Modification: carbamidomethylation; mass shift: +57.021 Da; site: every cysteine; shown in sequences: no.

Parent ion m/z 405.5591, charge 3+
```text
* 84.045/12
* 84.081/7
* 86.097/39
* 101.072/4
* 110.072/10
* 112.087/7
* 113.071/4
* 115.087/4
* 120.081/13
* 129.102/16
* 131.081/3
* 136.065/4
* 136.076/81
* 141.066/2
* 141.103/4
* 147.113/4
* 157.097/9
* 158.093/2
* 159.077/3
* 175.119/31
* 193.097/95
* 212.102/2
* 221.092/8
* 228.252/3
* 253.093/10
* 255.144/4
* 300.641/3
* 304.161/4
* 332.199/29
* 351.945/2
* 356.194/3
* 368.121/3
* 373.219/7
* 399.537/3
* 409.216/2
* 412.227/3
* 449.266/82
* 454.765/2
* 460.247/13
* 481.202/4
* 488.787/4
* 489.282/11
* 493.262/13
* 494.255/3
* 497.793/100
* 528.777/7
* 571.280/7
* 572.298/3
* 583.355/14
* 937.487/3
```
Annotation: 175.12 [y1+ +R], 373.22 [y3+ +PT], 583.36 [y5+ +PI], 449.27 [y8++ +SAR], 497.79 [y9++ +P], 332.20 [y9+++], 221.09 [b2+ +GY], 158.09 [y1-NH3+], 356.19 [y3-NH3+], 488.79 [y9-H2O++], 489.28 [y9-NH3++], 193.10 [a2+], 131.08 [internal SA-CO], 141.07 [internal SA-H2O], 159.08 [internal SA], 412.23 [internal PSAR], 86.10 [Imm-L/I], 112.09 [Imm-R-NH3], 136.08 [Imm-Y]
Assignment: GYPSARPIPTR
Conf.: confident, 99%
Modifications: none | Elemental formula: C54H87N17O15 | Theoretical neutral mass: 1213.6568 Da | Precursor error: -1.1 ppm | Matched intensity: 74% | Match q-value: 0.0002 | From protein: Homoserine kinase (thrB, B8H4W6) | Protein's organism: Caulobacter vibrioides | Order not shown by the fragments: G1-Y2, S4-R6, P7-I8, P9-T10

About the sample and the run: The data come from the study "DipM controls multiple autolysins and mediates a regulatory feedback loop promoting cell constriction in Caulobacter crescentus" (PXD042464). Biological source: Caulobacter vibrioides. Recorded for this sample: strain: NA1000 derivative; material: cells; extract: anti-FLAG co-immunoprecipitation after formaldehyde crosslinking. Digest: trypsin. The fragmentation method was HCD, and the measurements were made on Q Exactive Plus.